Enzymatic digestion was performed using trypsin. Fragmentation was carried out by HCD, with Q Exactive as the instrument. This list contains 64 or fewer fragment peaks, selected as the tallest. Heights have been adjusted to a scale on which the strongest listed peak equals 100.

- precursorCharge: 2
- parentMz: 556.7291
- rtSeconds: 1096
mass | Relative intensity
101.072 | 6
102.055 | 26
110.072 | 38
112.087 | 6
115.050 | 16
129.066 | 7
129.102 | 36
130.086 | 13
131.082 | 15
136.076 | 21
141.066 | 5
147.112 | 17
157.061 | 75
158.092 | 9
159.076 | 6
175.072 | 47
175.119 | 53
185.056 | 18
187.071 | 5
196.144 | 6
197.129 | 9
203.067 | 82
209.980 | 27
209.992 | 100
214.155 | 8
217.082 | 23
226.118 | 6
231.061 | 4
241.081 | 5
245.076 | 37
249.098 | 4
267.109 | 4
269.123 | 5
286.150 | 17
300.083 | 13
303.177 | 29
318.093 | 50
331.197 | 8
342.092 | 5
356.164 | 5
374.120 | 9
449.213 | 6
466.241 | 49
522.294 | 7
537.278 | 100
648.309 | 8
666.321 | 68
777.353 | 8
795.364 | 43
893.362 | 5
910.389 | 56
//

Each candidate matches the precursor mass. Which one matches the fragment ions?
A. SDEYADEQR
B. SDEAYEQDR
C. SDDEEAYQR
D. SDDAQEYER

C - SDDEEAYQR. The number of matched b and y ions is 4 for A, 3 for B, 9 for C and 5 for D.

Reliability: very strong, 99%
Fragment ions: imm Q = 101.072, imm E = 102.055, imm R-NH3 = 112.087, imm Y = 136.076, y1-NH3 = 158.092, a2 = 175.072, y1 = 175.119, b2-H2O = 185.056, b2 = 203.067, int. DE-CO = 217.082, int. DD = 231.061, int. DE = 245.076, y2-NH3 = 286.150, b3-H2O = 300.083, y2 = 303.177, b3 = 318.093, int. DEE = 374.120, y3-NH3 = 449.213, y3 = 466.241, y4 = 537.278, y5-H2O = 648.309, y5 = 666.321, y6-H2O = 777.353, y6 = 795.364, y7-NH3 = 893.362, y7 = 910.389